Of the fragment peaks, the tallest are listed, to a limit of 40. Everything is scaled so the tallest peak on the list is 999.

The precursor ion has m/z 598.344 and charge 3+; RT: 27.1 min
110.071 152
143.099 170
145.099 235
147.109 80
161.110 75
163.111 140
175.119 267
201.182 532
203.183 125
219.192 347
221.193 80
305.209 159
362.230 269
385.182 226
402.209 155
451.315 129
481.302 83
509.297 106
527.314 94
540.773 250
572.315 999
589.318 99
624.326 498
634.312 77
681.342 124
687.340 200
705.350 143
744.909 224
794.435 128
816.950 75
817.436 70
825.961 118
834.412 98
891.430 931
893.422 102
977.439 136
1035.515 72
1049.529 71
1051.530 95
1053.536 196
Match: [iTRAQ8plex]-TVDRPEPGWK[iTRAQ8plex]
Assignment confidence: 35%
Measured neutral mass: 1792.010 Da
Assignments:
451.315,y1 +K[iTRAQ8plex]
509.297,y6(2+)

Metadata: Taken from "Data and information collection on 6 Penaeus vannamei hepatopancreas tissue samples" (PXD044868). The biological material was derived from Penaeus vannamei. The sample: material: hepatopancreas; treatment: white spot syndrome virus infection; time: 12 h post infection. For digestion, trypsin was used. These spectra were measured on Q Exactive HF.